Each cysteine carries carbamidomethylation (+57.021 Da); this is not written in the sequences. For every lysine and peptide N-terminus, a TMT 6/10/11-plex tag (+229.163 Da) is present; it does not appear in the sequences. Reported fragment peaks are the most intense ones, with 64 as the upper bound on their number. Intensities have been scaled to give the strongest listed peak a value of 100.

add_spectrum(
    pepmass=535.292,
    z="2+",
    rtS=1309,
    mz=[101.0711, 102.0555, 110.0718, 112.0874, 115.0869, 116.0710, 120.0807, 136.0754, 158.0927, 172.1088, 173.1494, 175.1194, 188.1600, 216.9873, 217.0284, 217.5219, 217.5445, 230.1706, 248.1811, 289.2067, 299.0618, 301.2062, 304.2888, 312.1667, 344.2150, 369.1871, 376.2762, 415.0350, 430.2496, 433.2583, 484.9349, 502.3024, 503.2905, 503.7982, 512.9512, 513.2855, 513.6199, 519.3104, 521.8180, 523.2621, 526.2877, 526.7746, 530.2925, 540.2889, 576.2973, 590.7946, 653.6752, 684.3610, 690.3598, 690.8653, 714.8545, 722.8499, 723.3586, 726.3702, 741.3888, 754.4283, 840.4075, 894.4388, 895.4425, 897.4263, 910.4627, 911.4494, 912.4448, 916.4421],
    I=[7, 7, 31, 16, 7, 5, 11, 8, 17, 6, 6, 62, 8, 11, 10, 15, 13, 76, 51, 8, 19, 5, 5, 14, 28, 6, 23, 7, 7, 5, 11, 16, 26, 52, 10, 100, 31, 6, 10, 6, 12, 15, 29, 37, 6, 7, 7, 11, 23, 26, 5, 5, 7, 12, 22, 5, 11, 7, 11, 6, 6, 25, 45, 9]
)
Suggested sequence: NWPGGPGR
Conf.: 0.98
Formula: C45[13C]4H73N14[15N]O12
Calculated monoisotopic mass: 1068.5668 Da
Intensity explained: 34%
Cleavages seen: 5 of 7
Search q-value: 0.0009
Measured neutral mass: 1068.569 Da
Order taken from the database: P3-G4, P6-G7
Ion assignments:
- Imm-R-NH3, 112.0874
- y1-NH3, 158.0927
- y1, 175.1194
- intact tag, 230.1706
- y3-NH3, 312.1667
- b1, 344.2150
- y4-NH3, 369.1871
- a2, 502.3024
- y6-NH3, 523.2621
- parent-H2O++, 526.2877
- parent-NH3++, 526.7746
- b2, 530.2925
- y6, 540.2889
- b4, 684.3610
- y7, 726.3702
- b5, 741.3888

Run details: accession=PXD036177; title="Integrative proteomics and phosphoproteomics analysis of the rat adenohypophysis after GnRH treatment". Taxon: Rattus norvegicus. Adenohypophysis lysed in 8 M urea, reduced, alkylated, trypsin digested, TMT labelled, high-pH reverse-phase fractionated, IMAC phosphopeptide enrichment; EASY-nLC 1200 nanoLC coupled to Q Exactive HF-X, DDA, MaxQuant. Sample conditions: material: adenohypophysis; multiplexed conditions: negative control and GnRH (gonadorelin) treated. Peptides were generated by digestion with trypsin. Fragmentation type: HCD.